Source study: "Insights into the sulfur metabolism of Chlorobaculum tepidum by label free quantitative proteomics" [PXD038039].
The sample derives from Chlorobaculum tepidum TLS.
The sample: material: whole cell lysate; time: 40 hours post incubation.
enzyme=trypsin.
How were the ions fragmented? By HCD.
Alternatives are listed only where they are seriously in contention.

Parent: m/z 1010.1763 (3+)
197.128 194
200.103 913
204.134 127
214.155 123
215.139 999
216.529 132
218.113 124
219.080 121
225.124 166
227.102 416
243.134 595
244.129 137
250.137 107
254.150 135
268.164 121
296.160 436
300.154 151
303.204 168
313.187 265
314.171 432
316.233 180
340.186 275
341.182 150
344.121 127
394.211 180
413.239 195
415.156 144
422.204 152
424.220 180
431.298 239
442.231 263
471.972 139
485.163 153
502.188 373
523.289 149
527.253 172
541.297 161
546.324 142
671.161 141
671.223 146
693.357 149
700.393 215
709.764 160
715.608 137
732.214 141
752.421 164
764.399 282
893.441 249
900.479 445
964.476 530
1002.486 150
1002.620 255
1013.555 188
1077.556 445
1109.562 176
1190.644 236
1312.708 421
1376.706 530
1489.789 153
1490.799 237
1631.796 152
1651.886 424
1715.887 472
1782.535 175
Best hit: EIAQVGTISANNDPEIGELIAEAM(+15.99)DKVGK (99%)
Elemental formula: C128H214N34O48S
Bonds covered: 17 of 28
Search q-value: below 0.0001
Residues the ladder does not order: E1-I2, G6-D13, P14-E15, G17-E18, G28-K29
Explained peaks: 215.139 is a2; 200.103 is internal AQ; 243.134 is b2; 964.476 is y9; 1376.706 is y13; 1715.887 is y16; 900.479 is y9-CH4SO; 1077.556 is y10; 296.160 is b3-H2O; 314.171 is b3; 1651.886 is y16-CH4SO; 1312.708 is y13-CH4SO; 227.102 is internal PE; 764.399 is y7; 340.186 is internal PEI; 313.187 is internal IAQ; 442.231 is b4; 893.441 is y8; 431.298 is y4; 1490.799 is y14 isotope; 1190.644 is y11; 413.239 is internal IGEL; 1013.555 is y10-CH4SO; 424.220 is b4-H2O; 303.204 is y3; 225.124 is b2-H2O; 541.297 is b5; 1489.789 is y14; 300.154 is internal EIG; 523.289 is b5-H2O; 693.357 is y6; 415.156 is internal ANND; 546.324 is y5; 244.129 is internal DK; 204.134 is y2; 344.121 is internal NND; 219.080 is internal AM(+15.99)